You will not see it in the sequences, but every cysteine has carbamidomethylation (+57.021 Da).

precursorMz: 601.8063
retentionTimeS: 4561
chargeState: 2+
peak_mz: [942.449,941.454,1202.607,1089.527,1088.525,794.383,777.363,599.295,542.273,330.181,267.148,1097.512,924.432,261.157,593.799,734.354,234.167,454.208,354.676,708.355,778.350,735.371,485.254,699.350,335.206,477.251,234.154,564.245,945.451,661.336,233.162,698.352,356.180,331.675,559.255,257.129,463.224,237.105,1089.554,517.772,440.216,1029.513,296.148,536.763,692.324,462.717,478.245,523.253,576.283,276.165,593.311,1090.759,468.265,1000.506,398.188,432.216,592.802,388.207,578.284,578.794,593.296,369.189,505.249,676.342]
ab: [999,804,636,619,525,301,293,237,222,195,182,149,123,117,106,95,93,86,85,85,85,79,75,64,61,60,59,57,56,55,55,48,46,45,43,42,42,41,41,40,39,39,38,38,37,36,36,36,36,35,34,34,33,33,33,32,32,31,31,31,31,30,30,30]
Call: LFFN(-nh3)VGGFYR - 0.75
Observed mass: 1201.598 Da
Fragment ions:
m/z 233.162: a2
m/z 261.157: b2
m/z 398.188: y7²⁺
m/z 477.251: a4
m/z 485.254: y3
m/z 505.249: b4
m/z 542.273: y4
m/z 592.802: parent-H2O²⁺
m/z 593.296: parent-NH3²⁺
m/z 599.295: y5
m/z 661.336: b6
m/z 698.352: y6
m/z 778.350: y7-NH3
m/z 942.449: y8
m/z 1089.527: y9
m/z 1202.607: parent

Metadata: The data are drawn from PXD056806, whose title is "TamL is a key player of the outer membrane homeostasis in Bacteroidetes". The sample analysed here came from Flavobacterium johnsoniae. Experimental condition: medium: CYE medium. The digestion used trypsin. Instrument: timsTOF Pro.